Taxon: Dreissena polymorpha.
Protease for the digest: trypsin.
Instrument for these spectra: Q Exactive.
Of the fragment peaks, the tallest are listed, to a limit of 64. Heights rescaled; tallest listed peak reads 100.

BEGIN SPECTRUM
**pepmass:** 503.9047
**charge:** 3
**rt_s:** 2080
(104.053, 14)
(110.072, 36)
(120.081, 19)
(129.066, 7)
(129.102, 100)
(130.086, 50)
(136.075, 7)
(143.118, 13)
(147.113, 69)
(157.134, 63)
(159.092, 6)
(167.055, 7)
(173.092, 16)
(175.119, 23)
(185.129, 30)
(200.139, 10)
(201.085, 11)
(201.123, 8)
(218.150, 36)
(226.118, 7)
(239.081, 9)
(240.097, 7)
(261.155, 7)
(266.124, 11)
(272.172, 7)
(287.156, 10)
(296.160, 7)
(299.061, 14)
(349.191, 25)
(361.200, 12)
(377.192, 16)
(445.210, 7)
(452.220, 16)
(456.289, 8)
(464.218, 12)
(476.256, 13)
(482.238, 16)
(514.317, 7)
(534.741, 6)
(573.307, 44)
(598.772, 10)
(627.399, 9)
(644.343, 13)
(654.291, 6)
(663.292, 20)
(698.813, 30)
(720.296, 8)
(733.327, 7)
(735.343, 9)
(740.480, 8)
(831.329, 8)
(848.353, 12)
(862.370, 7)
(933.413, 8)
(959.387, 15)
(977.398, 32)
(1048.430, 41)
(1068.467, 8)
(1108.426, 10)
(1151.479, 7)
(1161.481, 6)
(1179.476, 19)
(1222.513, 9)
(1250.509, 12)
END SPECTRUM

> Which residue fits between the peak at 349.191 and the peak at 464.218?
The match is aspartate (D): gap 115.027, residue mass 115.027.

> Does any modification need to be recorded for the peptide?
The answer is no.

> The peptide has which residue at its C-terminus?
Residue: lysine (K).

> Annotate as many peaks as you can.
147.11,y1
218.15,y2
349.19,y3
464.22,y4
1068.47,y9
534.74,y9++
598.77,y10++
663.29,y11++
698.81,y12++
185.13,b2
129.10,y1-H2O
130.09,y1-NH3
200.14,y2-H2O
201.12,y2-NH3
654.29,y11-H2O++
296.16,b3-H2O
157.13,a2
104.05,M immonium
120.08,F immonium

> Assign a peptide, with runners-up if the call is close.
1. LAEQGERFDDMAK (0.99)

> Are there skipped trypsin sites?
Missed cleavages: 1; C-terminal to R7.